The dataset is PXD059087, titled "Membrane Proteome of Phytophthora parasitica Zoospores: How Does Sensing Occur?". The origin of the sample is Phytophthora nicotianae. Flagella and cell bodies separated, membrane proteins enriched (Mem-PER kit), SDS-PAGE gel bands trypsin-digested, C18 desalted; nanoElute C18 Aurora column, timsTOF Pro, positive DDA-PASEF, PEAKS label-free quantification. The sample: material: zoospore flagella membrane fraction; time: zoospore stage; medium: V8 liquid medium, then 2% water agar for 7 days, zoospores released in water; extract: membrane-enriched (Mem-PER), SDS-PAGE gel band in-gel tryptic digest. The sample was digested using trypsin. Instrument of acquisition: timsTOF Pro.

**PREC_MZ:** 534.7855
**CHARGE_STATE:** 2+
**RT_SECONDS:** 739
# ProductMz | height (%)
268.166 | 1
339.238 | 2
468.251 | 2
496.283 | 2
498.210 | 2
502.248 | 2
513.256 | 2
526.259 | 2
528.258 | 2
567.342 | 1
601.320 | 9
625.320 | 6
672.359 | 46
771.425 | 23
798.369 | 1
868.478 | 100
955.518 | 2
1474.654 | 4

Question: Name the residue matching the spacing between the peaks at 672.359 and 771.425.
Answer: Measured gap 99.066 versus residue mass 99.068: a match to valine (V).

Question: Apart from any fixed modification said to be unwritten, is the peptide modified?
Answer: No modification to report.

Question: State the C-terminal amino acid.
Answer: Lysine (K).

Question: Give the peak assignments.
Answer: 502.248 y4 | 601.320 y5 | 672.359 y6 | 771.425 y7 | 868.478 y8 | 468.251 b5 | 268.166 internal PVA | 625.320 internal PVAVEE

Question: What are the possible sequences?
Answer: AEPVAVEEPK, 99%